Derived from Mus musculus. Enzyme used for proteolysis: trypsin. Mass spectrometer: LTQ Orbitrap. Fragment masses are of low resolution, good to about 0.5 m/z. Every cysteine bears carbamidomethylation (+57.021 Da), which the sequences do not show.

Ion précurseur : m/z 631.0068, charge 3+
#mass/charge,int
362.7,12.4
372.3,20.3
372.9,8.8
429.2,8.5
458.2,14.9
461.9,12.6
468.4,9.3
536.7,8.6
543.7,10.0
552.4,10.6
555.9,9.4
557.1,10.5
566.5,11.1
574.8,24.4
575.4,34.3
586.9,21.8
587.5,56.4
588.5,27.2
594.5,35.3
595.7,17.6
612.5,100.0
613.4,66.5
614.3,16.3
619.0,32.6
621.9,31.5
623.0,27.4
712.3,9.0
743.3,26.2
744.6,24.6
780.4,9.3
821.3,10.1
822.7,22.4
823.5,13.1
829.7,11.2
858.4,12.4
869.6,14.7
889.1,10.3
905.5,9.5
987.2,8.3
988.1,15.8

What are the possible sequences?
#1 LK[Label:13C(6)]PQENGMEDPPVSLPK[Label:13C(6)] | 0.99

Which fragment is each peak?
y7 743.3; b10 2+ 574.8; y15 2+ 822.7; y7 2+ 372.3; y8 858.4; b15 2+ 821.3

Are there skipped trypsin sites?
Zero missed sites.

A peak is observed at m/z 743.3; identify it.
The peak at m/z 743.3 is y7: the last 7 residues (PPVSLPK), charge 1+.

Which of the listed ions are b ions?
b10 and b15.

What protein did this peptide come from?
Nucleolar protein 56 (Nop56, Q9D6Z1), residues 484 to 500.